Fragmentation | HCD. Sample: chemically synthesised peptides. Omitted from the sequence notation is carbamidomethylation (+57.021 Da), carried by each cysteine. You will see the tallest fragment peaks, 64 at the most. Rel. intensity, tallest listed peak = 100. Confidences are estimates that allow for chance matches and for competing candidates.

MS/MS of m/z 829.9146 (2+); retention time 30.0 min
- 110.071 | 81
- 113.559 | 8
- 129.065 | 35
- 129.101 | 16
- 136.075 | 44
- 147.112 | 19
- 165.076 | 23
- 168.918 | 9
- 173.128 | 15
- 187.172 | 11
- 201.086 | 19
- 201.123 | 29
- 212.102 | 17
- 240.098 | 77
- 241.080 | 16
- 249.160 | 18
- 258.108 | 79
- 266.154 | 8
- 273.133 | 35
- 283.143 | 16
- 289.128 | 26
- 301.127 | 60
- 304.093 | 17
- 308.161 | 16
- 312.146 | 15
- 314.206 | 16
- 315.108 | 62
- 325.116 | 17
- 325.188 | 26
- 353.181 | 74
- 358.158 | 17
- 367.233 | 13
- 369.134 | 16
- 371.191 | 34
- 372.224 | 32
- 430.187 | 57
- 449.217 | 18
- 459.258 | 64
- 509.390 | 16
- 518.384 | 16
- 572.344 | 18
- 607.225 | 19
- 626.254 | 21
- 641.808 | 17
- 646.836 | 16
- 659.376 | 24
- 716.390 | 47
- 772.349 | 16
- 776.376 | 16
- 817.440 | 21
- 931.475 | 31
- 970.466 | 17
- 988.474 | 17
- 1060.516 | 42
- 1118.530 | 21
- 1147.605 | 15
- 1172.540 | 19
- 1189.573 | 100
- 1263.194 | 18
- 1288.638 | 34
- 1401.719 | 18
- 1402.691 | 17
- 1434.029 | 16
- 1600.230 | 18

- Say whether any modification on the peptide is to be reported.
  No, none to report.

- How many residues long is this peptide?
  Residues: 16.

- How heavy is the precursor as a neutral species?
  Neutral mass = 2 × (m/z − 1.00728) = 1657.815 Da.

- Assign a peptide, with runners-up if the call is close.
  EQLVEENTGSLSGPAK [0.99]

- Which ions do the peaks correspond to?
  y1 +K = 147.112, y4 +GPA = 372.224, y5 +S = 459.258, y6 +L = 572.344, y7 +S = 659.376, y8 +G = 716.390, y9 +T = 817.440, y10 +N = 931.475, y11 +E = 1060.516, y12 +E = 1189.573, y13 +V = 1288.638, y14 +L = 1401.719, b2 +EQ = 258.108, b3 +L = 371.191, y1-H2O = 129.101, y2-NH3 = 201.123, y12-NH3 = 1172.540, b2-H2O = 240.098, b2-NH3 = 241.080, b3-H2O = 353.181, internal VEE = 358.158

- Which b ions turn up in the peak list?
  b2 and b3.

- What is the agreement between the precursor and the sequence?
  The calculated m/z equals 829.9152; accordingly, the error equals -0.8 ppm.

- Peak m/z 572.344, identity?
  The m/z 572.344 peak is y6, meaning the last 6 residues (LSGPAK), charge 1+.